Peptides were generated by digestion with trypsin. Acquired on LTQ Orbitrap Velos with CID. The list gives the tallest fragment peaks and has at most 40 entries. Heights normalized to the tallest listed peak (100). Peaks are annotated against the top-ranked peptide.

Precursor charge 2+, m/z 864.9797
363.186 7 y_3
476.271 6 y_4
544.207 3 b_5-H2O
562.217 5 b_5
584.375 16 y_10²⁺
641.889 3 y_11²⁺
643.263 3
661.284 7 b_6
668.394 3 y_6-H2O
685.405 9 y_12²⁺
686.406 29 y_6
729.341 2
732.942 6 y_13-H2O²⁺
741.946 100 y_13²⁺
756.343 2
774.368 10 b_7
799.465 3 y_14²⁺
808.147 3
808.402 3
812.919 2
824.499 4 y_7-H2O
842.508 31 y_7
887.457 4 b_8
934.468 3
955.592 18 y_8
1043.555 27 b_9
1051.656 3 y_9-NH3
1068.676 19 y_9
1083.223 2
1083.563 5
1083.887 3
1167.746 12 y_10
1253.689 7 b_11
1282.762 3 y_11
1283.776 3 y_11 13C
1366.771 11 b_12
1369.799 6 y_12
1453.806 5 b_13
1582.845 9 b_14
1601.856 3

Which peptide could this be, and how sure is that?
1. MDISDVLIRPILSEK	99%

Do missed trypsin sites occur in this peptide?
No, none.